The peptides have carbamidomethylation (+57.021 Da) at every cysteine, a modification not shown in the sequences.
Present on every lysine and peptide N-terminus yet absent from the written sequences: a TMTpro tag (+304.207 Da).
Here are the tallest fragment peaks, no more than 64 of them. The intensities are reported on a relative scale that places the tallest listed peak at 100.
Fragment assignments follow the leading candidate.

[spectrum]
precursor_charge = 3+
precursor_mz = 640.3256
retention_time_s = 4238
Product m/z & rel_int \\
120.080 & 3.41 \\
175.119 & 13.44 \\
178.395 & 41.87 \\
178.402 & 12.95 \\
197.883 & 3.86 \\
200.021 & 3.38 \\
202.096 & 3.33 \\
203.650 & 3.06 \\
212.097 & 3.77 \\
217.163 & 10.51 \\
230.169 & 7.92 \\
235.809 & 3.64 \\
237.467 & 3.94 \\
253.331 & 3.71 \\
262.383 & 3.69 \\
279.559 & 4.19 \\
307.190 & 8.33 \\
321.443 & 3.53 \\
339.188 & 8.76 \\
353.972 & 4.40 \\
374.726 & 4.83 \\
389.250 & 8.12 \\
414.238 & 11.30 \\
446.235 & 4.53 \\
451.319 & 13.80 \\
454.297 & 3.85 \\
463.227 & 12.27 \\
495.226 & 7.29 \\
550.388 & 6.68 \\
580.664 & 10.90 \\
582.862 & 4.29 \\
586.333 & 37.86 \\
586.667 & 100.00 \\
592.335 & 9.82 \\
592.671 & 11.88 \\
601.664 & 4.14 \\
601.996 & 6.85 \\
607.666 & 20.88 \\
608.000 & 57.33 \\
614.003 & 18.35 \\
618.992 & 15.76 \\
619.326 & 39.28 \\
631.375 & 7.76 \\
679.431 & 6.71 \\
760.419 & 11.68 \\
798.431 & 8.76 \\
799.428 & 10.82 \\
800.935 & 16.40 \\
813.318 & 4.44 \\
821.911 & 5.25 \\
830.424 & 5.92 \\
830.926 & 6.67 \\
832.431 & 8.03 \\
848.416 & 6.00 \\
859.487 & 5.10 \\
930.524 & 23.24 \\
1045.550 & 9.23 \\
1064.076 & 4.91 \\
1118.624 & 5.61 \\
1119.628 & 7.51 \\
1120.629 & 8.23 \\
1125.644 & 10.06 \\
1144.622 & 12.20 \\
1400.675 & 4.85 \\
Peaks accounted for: 175.119: y1, 389.250: y3, 631.375: y5, 760.419: y6, 859.487: y7, 930.524: y8, 1045.550: y9, 1144.622: y10, 495.226: b5^2+, 307.190: y5-H2O^2+, 339.188: b3-H3PO4^2+, 446.235: b5-H3PO4^2+, 607.666: precursor-H3PO4^3+, 618.992: precursor-CH4SO^3+
Peptide call: RM[Oxidation]S[Phospho]VDAVEIETLR
ID confidence: 0.99
Calculated monoisotopic mass: 1917.9556 Da; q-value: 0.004; Source protein: General transcription factor II-I (GTF2I, P78347); Protein positions: 101-113; Species: Homo sapiens; Observed mass: 1917.955 Da; Order not fixed by the main ion series: R1-S3, I9-E10, T11-L12

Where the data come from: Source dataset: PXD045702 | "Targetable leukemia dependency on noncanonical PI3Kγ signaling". The biological source of the sample is Homo sapiens. Proteins were proteolysed with trypsin. Fragmentation by HCD; spectra measured on Orbitrap Fusion Lumos.